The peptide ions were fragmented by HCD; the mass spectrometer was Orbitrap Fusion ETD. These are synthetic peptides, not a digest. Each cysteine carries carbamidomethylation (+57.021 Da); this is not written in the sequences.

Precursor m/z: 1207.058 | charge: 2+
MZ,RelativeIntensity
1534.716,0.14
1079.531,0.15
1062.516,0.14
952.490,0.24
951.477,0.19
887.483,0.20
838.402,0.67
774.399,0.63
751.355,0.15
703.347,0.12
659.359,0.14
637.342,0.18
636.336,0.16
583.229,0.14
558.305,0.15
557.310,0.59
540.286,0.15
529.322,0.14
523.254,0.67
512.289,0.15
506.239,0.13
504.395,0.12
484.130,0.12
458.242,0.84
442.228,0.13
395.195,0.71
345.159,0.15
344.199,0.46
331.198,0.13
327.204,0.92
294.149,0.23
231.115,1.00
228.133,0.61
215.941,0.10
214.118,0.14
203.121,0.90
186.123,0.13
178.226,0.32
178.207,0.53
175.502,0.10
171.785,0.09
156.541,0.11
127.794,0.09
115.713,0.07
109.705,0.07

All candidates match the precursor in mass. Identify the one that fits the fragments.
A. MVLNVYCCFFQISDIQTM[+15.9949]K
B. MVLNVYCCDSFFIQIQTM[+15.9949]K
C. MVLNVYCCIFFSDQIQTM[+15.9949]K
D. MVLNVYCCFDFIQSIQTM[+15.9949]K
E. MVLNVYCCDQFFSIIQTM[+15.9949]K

MVLNVYCCFFQISDIQTM[+15.9949]K, choice A. b and y ions matched to peaks: 12 for A, 8 for B, 9 for C, 8 for D and 8 for E.

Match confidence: very high
Peak labels: 186.123: internal-NV-CO, 203.121: a2, 214.118: internal-NV, 228.133: internal-LN, 231.115: b2, 294.149: y2, 327.204: internal-VLN, 331.198: y3-CH4SO, 344.199: b3, 395.195: y3, 458.242: b4, 484.130: internal-YCC, 523.254: y4, 529.322: a5, 557.310: b5, 558.305: b5 M+1, 583.229: internal-CFFQ, 636.336: y5, 703.347: b6-NH3, 751.355: y6, 774.399: y7-CH4SO, 838.402: y7, 887.483: y8-CH4SO, 951.477: y8, 1062.516: y9-NH3, 1079.531: y9